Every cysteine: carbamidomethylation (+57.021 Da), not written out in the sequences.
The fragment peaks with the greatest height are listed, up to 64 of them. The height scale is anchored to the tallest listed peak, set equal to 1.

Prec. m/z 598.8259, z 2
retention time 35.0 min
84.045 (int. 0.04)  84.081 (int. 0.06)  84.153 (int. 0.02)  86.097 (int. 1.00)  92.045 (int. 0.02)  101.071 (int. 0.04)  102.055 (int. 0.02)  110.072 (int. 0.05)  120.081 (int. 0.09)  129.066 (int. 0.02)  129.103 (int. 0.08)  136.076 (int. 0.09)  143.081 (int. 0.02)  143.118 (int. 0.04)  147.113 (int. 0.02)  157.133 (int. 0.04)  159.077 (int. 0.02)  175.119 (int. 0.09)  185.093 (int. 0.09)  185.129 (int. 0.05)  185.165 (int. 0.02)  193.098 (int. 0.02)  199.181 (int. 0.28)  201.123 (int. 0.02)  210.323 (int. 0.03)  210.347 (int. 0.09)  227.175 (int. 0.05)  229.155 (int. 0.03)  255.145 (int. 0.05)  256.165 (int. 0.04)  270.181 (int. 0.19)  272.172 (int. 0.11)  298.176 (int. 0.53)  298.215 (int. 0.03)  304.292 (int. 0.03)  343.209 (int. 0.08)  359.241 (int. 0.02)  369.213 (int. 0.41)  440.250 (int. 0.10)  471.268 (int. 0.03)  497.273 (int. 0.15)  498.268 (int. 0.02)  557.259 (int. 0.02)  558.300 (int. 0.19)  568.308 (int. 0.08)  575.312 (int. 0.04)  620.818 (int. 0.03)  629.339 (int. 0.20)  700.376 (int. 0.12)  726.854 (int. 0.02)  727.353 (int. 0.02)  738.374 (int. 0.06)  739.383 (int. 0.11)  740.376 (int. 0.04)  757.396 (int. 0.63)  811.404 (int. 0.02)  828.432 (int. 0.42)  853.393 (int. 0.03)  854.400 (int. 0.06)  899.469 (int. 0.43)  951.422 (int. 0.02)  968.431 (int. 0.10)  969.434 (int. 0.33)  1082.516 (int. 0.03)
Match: (+42.01)-AAIAAGAASQAPR [0.99]
Modified residues: acetylation on the N-terminus; Elemental formula: C50H85N17O17; Calculated mass: 1195.6309 Da; Precursor error: +5.3 ppm; Matched intensity: 74%; Bonds covered: 11 of 12; Measured neutral mass: 1195.637 Da; Order not fixed by the main ion series: A1-A2
Fragment ions: 84.05 -> Imm-Q-NH3, 86.10 -> Imm-L/I, 101.07 -> Imm-Q, 129.07 -> int. AG, 143.08 -> int. AA, 157.13 -> int. AI-CO, 159.08 -> int. AS, 175.12 -> y1, 185.09 -> b2, 185.13 -> int. AI, 255.15 -> y2-NH3, 256.17 -> int. AIA, 270.18 -> a3, 272.17 -> y2, 298.18 -> b3, 343.21 -> y3, 369.21 -> b4, 440.25 -> b5, 471.27 -> y4, 497.27 -> b6, 498.27 -> y11-NH3^2, 558.30 -> y5, 568.31 -> b7, 629.34 -> y6, 700.38 -> y7, 739.38 -> y8-H2O, 740.38 -> y8-NH3, 757.40 -> y8, 811.40 -> y9-NH3, 828.43 -> y9, 899.47 -> y10

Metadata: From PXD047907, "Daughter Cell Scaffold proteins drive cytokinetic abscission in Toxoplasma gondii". Species: Toxoplasma gondii GT1. Experimental condition: material: tachyzoites. Digestion of the proteins employed trypsin. The measurements were made on Q Exactive.